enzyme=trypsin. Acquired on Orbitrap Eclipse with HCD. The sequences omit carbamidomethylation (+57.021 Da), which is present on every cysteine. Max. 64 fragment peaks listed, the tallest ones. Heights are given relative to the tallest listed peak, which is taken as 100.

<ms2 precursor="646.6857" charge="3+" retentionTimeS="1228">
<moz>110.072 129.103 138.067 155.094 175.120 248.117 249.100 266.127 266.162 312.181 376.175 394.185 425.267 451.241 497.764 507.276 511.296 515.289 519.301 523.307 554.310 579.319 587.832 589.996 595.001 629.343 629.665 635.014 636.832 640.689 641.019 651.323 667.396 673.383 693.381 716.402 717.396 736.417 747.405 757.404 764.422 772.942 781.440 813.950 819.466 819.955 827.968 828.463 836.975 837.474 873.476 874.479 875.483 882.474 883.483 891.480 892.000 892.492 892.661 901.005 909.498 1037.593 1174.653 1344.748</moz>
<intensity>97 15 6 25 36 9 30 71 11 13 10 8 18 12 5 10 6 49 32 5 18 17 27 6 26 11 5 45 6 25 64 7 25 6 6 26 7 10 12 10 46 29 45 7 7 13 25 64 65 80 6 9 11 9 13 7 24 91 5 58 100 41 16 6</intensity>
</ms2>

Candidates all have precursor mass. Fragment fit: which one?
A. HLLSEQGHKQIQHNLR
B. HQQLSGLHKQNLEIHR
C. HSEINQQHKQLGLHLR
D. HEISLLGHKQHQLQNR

B; HQQLSGLHKQNLEIHR.

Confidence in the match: 0.99
Fragment annotation: Imm-H (110.072), y1 (175.120), b2-18 (248.117), b2-17 (249.100), b2 (266.127), int. HK (266.162), y2 (312.181), b3-18 (376.175), b3 (394.185), y3 (425.267), b8^2 (451.241), b4 (507.276), b9^2 (515.289), y8^2 (519.301), y4 (554.310), b10^2 (579.319), y9^2 (587.832), prec-18^3 (640.689), prec-17^3 (641.019), b6 (651.323), y5 (667.396), y12^2 (716.402), a7 (736.417), b13^2 (757.404), b7 (764.422), y13^2 (772.942), y6 (781.440), b14^2 (813.950), y14-18^2 (827.968), y14-17^2 (828.463), y14^2 (836.975), y14^2 isotope (837.474), b15-18^2 (873.476), b15^2 (882.474), y7-18 (891.480), y15-18^2 (892.000), y15-17^2 (892.492), y15^2 (901.005), y7 (909.498), y8 (1037.593), y9 (1174.653)